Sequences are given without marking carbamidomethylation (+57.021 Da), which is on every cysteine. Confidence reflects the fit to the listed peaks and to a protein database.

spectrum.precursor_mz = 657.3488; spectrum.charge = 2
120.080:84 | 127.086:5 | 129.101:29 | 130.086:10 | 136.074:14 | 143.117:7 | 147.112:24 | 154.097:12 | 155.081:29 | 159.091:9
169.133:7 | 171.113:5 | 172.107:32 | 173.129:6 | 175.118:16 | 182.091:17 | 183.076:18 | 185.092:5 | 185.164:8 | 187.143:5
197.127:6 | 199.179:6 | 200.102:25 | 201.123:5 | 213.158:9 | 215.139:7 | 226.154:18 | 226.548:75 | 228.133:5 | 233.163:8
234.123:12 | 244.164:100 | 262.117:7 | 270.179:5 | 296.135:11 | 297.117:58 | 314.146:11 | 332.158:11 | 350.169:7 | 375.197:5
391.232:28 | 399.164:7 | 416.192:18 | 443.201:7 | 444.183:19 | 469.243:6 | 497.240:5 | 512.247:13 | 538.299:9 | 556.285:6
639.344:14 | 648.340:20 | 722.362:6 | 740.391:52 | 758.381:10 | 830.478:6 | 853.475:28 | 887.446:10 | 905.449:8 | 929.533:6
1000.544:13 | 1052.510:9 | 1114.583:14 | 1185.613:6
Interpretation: QANFITTFFPK 99%
Modified residues: none; Precursor error: +1.1 ppm; Intensity explained: 70%; Measured neutral mass: 1312.683 Da; Order not shown by the fragments: none
Ion assignments: 120.080 -> F immonium | 129.101 -> y1-H2O | 130.086 -> y1-NH3 | 147.112 -> y1 | 172.107 -> a2 | 182.091 -> b2-H2O | 183.076 -> b2-NH3 | 187.143 -> int. IT-CO | 197.127 -> int. IT-H2O | 200.102 -> b2 | 215.139 -> int. IT | 226.154 -> y2-H2O | 234.123 -> int. NF-CO | 244.164 -> y2 | 262.117 -> int. NF | 296.135 -> b3-H2O | 297.117 -> b3-NH3 | 314.146 -> b3 | 332.158 -> int. TTF-H2O | 350.169 -> int. TTF | 375.197 -> int. NFI | 391.232 -> y3 | 443.201 -> b4-H2O | 444.183 -> b4-NH3 | 538.299 -> y4 | 556.285 -> b5-H2O | 639.344 -> y5 | 648.340 -> precursor-H2O^2+ | 740.391 -> y6 | 758.381 -> b7-H2O | 853.475 -> y7 | 905.449 -> b8-H2O | 1000.544 -> y8 | 1052.510 -> b9-H2O | 1114.583 -> y9 | 1185.613 -> y10

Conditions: Recorded for this sample: material: tomb wall material. Proteins were subjected to digestion with trypsin. Spectrometer: Orbitrap Exploris 480.